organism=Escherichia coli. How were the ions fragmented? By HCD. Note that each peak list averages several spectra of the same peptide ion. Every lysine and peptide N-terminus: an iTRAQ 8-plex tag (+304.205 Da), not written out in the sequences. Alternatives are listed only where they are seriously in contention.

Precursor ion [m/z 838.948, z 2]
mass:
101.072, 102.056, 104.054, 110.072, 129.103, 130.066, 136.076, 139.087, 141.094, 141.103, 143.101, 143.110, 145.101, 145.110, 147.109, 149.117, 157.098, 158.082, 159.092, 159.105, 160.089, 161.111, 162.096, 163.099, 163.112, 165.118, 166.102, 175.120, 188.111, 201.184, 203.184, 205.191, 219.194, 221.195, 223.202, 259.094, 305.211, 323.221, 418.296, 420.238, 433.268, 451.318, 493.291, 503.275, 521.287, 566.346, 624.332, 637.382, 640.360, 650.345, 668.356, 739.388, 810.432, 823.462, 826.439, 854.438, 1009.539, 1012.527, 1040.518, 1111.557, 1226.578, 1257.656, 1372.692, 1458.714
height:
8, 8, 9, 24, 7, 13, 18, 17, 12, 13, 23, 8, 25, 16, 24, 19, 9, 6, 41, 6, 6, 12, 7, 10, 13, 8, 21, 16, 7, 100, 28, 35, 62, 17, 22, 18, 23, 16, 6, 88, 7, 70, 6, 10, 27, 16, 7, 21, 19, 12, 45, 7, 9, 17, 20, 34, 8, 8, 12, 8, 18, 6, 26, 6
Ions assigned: y1 at 451.318 | y2 at 566.346 | y3 at 637.382 | y4 at 823.462 | y5 at 1009.539 | y7 at 1257.656 | b1 at 420.238 | b2 at 521.287 | b3 at 668.356 | b4 at 854.438 | b5 at 1040.518 | b6 at 1111.557 | b7 at 1226.578 | b2-18 at 503.275 | b3-18 at 650.345 | a2 at 493.291 | a3 at 640.360 | a4 at 826.439 | a5 at 1012.527 | immonium W at 159.092 | whole tag at 305.211
Ranking:
#1 DTFWWADK (99%)
Calculated mass: 1675.8820 Da
Bonds covered: 7 of 7
Protein: Phosphoenolpyruvate carboxykinase (ATP) (pckA, P22259)
Location: 80-87
Residues whose order the peaks leave open: none